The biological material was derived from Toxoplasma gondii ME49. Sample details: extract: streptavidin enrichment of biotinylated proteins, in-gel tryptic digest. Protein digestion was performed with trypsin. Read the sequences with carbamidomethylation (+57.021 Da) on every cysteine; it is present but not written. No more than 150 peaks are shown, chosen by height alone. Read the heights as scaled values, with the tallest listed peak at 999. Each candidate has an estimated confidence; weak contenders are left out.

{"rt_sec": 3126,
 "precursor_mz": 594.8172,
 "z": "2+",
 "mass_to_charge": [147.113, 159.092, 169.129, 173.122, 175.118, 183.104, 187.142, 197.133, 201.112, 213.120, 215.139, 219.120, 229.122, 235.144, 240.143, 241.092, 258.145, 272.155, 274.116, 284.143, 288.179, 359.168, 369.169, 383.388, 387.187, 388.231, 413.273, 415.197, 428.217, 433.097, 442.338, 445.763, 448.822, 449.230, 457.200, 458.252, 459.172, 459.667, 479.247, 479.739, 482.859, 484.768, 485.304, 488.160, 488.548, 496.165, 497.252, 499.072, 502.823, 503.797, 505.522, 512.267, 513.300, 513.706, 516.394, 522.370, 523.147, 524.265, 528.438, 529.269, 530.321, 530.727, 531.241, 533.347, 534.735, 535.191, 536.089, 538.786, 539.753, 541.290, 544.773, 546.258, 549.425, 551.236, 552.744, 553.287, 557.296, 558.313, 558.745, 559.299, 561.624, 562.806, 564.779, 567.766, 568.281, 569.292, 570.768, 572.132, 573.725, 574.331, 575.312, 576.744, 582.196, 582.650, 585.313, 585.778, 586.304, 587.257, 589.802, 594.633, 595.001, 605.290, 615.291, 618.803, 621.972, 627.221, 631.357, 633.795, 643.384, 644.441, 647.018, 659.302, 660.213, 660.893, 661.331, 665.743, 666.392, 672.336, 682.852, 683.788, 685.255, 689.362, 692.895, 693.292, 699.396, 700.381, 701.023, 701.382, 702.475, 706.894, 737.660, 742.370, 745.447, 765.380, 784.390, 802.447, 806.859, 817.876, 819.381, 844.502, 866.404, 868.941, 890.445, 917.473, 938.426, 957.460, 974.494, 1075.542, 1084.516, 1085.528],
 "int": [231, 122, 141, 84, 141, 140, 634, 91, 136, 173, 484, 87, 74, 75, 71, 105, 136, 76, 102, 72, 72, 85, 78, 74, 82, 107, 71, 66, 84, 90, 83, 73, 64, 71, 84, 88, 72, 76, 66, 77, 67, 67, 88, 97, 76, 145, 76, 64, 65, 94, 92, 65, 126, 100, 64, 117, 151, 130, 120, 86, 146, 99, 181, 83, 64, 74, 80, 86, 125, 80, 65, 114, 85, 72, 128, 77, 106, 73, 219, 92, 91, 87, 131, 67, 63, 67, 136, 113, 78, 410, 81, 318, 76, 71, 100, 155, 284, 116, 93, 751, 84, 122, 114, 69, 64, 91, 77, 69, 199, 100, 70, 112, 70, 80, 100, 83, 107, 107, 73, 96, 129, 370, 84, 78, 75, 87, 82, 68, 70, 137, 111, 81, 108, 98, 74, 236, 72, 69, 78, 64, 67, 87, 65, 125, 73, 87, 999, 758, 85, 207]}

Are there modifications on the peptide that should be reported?
The answer is no.

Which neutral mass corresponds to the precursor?
1187.620 Da, which is the difference m/z − 1.00728 multiplied by 2.

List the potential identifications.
{"LTGDIDWLQK": "99%"}

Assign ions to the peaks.
974.49: y8
1075.54: y9
187.14: a2
215.14: b2
574.33: y4
689.36: y5
586.30: precursor-NH3++
802.45: y6
147.11: y1
258.15: y2-NH3
917.47: y7
159.09: W immonium
672.34: y5-NH3
957.46: y8-NH3
529.27: y9-H2O++
387.19: b4
415.20: int(IDW)

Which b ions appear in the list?
b2 and b4.

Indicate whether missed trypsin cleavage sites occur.
Missed sites: 0.

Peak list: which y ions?
y1, y4, y5, y6, y7, y8 and y9.

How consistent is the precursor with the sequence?
m/z calculated: 594.8166. Resulting error: +1.0 ppm.